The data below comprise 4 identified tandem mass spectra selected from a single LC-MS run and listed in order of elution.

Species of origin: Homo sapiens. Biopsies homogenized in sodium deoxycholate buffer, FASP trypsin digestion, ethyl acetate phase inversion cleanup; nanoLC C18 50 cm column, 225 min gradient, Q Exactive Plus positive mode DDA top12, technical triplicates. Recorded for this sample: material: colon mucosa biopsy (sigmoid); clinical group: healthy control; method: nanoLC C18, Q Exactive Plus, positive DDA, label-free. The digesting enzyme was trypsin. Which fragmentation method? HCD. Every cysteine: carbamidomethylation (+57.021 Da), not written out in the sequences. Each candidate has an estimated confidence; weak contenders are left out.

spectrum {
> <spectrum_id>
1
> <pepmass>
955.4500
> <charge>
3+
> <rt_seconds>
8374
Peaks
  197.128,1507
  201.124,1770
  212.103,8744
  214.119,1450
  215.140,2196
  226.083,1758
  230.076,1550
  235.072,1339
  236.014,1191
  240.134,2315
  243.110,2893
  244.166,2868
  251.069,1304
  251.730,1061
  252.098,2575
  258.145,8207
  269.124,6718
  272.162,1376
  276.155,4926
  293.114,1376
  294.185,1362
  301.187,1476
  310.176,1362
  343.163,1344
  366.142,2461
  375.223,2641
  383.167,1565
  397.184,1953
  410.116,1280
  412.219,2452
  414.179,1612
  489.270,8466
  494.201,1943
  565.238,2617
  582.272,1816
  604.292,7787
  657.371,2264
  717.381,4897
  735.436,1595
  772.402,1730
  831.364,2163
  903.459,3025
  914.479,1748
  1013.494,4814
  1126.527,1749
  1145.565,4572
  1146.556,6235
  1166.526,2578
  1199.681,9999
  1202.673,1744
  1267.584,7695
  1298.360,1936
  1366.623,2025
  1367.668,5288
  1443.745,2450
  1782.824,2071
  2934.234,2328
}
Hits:
#1 NPGNQAAYEHFETMKNQWIDNVEK via the M+1 peak	probable
Matched intensity: 53% | From protein: Vinculin (VCL, P18206) | Protein's organism: Homo sapiens
Ions assigned:
- b2, 212.103
- y4, 489.270
- y2-H2O, 258.145
- y5, 604.292
- b3, 269.124
- y2, 276.155
- y6, 717.381
- y8-H2O, 1013.494
- y9, 1145.565
- y7, 903.459
- int(NQ), 243.110
- y3, 375.223
- b6-NH3, 565.238
- b3-NH3, 252.098
- b4-NH3, 366.142
- y23-NH3^2+, 1366.623
- int(PGNQ), 397.184
- b5-NH3, 494.201
- b6, 582.272
- int(EHF), 414.179
- b4, 383.167
- int(DN), 230.076
- int(NV), 214.119
- int(YE), 293.114
- int(IDN), 343.163

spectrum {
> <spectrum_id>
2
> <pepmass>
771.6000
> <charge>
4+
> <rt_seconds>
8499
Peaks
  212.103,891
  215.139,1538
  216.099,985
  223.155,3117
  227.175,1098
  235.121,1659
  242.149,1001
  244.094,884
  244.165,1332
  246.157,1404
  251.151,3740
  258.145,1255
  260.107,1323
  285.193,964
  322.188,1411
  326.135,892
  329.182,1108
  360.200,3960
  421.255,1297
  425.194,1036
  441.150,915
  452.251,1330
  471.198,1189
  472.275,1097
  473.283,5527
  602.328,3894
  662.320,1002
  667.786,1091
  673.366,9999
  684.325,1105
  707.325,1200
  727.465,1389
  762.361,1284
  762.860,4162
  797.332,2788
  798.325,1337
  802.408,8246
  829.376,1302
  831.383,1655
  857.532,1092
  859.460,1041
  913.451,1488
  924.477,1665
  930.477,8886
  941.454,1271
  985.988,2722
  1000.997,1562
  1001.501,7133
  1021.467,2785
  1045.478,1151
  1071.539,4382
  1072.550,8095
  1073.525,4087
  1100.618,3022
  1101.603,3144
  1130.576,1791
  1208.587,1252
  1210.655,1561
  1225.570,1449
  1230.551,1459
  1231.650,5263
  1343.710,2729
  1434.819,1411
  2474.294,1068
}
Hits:
#1 RKQDDADQDMMMAGMASQAAQEAEINAR via the M+1 peak	probable
Matched intensity: 44% | From protein: Laminin subunit gamma-1 (LAMC1, P11047) | Protein's organism: Homo sapiens
Ions assigned:
- y6, 673.366
- y8, 930.477
- y7, 802.408
- y10, 1072.550
- y9, 1001.501
- y4, 473.283
- y3, 360.200
- y5, 602.328
- b14^2+, 797.332
- y8-NH3, 913.451
- y2, 246.157
- int(MAG), 260.107
- b7, 829.376
- b11^2+, 667.786
- int(SQ), 216.099
- int(QD), 244.094

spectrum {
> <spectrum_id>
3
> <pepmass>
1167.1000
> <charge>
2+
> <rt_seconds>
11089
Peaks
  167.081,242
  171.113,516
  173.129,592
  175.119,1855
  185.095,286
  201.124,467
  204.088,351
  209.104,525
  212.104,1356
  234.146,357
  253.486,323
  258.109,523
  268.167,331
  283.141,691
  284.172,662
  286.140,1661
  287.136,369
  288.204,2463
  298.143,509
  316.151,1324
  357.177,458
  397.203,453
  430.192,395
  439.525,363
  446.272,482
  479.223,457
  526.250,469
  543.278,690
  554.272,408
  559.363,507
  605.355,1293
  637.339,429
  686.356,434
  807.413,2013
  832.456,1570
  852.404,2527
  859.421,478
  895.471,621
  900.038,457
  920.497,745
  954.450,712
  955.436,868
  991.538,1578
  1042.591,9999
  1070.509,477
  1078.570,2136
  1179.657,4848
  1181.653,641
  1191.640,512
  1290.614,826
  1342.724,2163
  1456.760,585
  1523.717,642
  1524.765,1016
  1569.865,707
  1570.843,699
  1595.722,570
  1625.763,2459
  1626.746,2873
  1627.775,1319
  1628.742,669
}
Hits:
#1 SLDNLGYNLYHPLGSELASIR via the M+1 peak	probable
Matched intensity: 48% | From protein: Plasmalemma vesicle-associated protein (PLVAP, Q9BX97) | Protein's organism: Homo sapiens
Ions assigned:
- y10, 1042.591
- y11, 1179.657
- y2, 288.204
- y12, 1342.724
- y1, 175.119
- y8, 832.456
- b3, 316.151
- b15-NH3, 1627.775
- b11, 1290.614
- b5, 543.278
- y16^2+, 895.471
- a2, 173.129
- int(LG), 171.113
- b3-H2O, 298.143
- y5, 559.363
- y4, 446.272
- b5-NH3, 526.250
- b2, 201.124
- b4, 430.192
- int(PLG), 268.167

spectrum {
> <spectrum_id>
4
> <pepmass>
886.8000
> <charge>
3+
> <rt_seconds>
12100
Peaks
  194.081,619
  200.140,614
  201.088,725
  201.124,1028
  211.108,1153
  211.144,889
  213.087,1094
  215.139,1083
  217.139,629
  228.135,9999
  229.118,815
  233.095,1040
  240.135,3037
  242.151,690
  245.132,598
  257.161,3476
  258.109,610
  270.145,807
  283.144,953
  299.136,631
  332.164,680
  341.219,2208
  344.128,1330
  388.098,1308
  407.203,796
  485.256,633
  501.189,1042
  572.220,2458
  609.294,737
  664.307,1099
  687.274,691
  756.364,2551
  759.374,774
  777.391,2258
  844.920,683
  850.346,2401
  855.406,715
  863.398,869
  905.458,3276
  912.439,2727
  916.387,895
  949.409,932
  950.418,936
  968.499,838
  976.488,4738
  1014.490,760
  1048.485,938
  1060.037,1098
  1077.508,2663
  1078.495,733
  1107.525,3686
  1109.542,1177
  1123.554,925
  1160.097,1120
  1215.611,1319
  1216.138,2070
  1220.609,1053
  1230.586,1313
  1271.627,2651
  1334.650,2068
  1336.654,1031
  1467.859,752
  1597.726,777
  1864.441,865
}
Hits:
#1 VQIAEAINLQDKNLMAQLQETMR via the M+1 peak	probable
Matched intensity: 39% | From protein: GTPase-activating protein and VPS9 domain-containing protein 1 (GAPVD1, Q14C86) | Protein's organism: Homo sapiens
Ions assigned:
- b2, 228.135
- y8, 976.488
- y9, 1107.525
- y7, 905.458
- y6, 777.391
- b3, 341.219
- y11, 1334.650
- y21^2+, 1215.611
- b2-NH3, 211.108
- y5, 664.307
- y10, 1220.609
- y19^2+, 1123.554
- y3, 407.203
- y6-H2O, 759.374
- y14-NH3^2+, 844.920
- a2, 200.140